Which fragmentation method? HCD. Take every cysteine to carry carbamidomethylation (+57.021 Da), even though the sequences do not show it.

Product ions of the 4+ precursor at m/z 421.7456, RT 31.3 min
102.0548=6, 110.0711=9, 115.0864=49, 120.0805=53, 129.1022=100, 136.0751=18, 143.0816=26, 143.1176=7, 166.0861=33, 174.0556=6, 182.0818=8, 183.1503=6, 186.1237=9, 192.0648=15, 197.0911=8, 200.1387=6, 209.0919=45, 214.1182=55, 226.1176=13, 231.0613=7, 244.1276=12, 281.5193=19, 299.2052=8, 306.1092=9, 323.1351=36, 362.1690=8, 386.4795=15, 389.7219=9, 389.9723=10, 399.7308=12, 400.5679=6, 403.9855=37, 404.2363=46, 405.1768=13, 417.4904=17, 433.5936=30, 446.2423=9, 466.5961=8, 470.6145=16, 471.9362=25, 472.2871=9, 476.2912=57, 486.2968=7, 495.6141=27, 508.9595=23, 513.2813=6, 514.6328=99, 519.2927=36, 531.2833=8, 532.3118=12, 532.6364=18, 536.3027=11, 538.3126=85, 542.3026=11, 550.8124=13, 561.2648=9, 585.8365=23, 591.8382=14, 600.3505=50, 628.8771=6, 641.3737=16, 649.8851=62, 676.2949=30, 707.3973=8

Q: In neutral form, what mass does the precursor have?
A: With 1.00728 as the proton mass, (m/z − 1.00728) × 4 = 1682.953 Da.

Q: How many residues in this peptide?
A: Residues: 15.

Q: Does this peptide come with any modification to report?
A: No reportable modification.

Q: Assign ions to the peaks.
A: 281.5193 y7 3+; 486.2968 y8 2+ +E; 550.8124 y9 2+ +E; 600.3505 y10 2+ +V; 400.5679 y10 3+; 649.8851 y11 2+ +V; 433.5936 y11 3+; 476.2912 y12 3+ +K; 514.6328 y13 3+ +D; 538.3126 y14 3+ +A; 403.9855 y14 4+; 143.0816 b2 +AA; 129.1022 y1-H2O; 186.1237 y2-H2O; 244.1276 y3-NH3; 542.3026 y9-NH3 2+; 591.8382 y10-NH3 2+; 641.3737 y11-NH3 2+; 115.0864 a2; 417.4904 precursor-NH3 4+; 102.0548 imm. E; 404.2363 y14 4+ isotope

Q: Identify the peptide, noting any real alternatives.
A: AADKVVEEIRRRGGK
Posterior probability: 99%